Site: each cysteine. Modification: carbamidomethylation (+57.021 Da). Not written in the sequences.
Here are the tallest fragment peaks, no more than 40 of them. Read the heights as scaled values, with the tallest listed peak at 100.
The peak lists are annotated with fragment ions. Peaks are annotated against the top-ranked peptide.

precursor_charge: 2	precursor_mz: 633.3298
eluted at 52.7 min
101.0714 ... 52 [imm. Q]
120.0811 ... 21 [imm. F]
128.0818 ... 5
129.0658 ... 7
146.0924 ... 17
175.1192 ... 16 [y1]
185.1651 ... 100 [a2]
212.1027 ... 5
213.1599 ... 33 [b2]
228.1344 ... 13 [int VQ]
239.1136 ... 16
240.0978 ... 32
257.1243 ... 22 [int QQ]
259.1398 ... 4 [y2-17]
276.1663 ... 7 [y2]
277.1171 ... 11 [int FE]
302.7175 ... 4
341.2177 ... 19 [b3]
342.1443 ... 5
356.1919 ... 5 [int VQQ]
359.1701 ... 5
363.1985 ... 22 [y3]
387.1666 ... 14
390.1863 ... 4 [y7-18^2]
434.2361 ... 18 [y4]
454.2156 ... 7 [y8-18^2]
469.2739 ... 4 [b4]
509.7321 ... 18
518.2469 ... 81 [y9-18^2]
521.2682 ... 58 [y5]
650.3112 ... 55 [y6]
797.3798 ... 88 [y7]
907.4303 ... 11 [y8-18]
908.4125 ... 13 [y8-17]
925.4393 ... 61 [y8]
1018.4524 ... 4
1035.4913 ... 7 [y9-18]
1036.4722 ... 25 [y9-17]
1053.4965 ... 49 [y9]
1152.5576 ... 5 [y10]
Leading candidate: LVQQFESASTR (0.99)
Formula: C54H88N16O19
Matched intensity: 86%
Bonds covered: 10 of 10
Observed mass: 1264.645 Da
Order not shown by the fragments: none

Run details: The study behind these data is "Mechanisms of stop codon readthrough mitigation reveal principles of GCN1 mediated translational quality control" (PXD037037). The study's record names Caenorhabditis elegans and Homo sapiens. The digest was prepared with trypsin. Spectra were recorded on Q Exactive HF using HCD fragmentation.